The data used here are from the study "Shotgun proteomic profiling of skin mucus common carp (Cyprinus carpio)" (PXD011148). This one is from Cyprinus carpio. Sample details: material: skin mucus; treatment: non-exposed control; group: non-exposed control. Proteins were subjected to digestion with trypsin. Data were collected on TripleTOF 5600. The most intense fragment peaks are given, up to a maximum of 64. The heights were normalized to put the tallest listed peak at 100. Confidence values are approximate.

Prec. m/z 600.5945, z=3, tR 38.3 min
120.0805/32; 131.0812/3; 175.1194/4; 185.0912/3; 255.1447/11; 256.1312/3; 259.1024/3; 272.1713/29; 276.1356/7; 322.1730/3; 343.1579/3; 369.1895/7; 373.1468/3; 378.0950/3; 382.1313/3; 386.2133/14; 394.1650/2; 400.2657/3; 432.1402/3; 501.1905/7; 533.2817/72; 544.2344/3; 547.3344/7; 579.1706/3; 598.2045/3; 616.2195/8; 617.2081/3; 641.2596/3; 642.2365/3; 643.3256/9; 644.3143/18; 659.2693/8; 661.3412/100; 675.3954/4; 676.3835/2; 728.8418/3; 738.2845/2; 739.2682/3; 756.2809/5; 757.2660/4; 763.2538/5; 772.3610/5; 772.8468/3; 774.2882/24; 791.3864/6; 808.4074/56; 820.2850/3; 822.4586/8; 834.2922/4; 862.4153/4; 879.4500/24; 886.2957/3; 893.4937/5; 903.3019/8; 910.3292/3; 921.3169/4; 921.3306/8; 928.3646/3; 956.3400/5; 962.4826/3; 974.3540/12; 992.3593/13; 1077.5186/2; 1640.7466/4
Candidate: TGPSSNDDM(+15.99)AFQFNPR
Confidence: near certain
Close rivals: -
Modifications: oxidation on M9 | Elemental formula: C75H110N22O28S | Calculated mass: 1798.7581 Da | Share of listed intensity explained: 79% | Backbone bonds with an ion: 11 of 15 | Neutral mass: 1798.762 Da | Order not fixed by the main ion series: T1-P3, S5-N6
Peak annotations:
- imm F, 120.0805
- a2, 131.0812
- y1, 175.1194
- internal-PS, 185.0912
- y2-NH3, 255.1447
- b3, 256.1312
- y2, 272.1713
- internal-FQ, 276.1356
- b4, 343.1579
- y3-NH3, 369.1895
- internal-DDM(+15.99), 378.0950
- y3, 386.2133
- internal-PSSND, 501.1905
- y4, 533.2817
- b6, 544.2344
- internal-PSSNDD, 616.2195
- b7-NH3, 642.2365
- y5-NH3, 644.3143
- y5, 661.3412
- b8-H2O, 756.2809
- b8-NH3, 757.2660
- b8, 774.2882
- y6-NH3, 791.3864
- y6, 808.4074
- y7-NH3, 862.4153
- y7, 879.4500
- b9, 921.3306
- b10-CH4SO, 928.3646
- y8-CH4SO, 962.4826
- b10-H2O, 974.3540
- b10, 992.3593